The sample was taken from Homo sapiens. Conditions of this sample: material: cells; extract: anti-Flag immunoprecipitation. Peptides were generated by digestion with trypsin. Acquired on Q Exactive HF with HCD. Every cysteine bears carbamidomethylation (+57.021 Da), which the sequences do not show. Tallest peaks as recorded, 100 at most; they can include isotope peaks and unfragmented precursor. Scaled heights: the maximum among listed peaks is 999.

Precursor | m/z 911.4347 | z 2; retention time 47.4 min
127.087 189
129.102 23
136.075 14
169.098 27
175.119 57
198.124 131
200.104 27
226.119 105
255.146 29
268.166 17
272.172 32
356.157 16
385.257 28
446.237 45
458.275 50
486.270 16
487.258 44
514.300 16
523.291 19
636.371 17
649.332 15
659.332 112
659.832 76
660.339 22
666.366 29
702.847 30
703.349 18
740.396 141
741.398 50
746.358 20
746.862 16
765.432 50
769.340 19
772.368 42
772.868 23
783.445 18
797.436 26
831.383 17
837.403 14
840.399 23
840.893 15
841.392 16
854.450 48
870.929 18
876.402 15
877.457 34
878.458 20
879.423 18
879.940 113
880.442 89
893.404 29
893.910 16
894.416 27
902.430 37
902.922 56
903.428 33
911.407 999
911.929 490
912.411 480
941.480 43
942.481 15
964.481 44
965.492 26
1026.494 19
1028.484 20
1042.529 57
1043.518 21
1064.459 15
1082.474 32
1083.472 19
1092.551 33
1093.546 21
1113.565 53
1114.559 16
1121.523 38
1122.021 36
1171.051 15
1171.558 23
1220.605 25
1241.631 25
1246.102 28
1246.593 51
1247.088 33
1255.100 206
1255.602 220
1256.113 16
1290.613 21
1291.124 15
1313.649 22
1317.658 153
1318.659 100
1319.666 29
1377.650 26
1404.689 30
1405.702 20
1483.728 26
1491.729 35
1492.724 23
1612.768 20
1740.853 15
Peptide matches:
1. AAGMSSPGAQSHPEELPR	0.99
Molecular formula: C75H120N24O27S; Monoisotopic mass: 1820.8475 Da; Intensity explained: 27%; Backbone bonds with an ion: 14 of 17; Source protein: Unconventional myosin-IXb (MYO9B, Q13459); Residues: 712-729; Neutral mass: 1820.855 Da; Order not fixed by the main ion series: G8-A9, P13-E14
Peaks accounted for:
y1: 175.119
b3: 200.104
int PGA: 226.119
y2-NH3: 255.146
y2: 272.172
y3: 385.257
y4: 514.300
y12^2: 659.332
y12^2+i: 659.832
y12^2+2i: 660.339
y13^2: 702.847
y13^2+i: 703.349
y6: 740.396
y6+i: 741.398
y14^2: 746.358
y14^2+i: 746.862
y16-H2O^2: 831.383
y16^2: 840.399
y7: 877.457
y7+i: 878.458
precursor-H2O^2: 902.430
precursor-NH3^2: 902.922
precursor-NH3^2+i: 903.428
y8: 964.481
y8+i: 965.492
b12-H2O: 1064.459
b12: 1082.474
b12+i: 1083.472
y9: 1092.551
y9+i: 1093.546
y11: 1220.605
y12: 1317.658
y12+i: 1318.659
y12+2i: 1319.666
y13: 1404.689
y13+i: 1405.702
y14: 1491.729
y14+i: 1492.724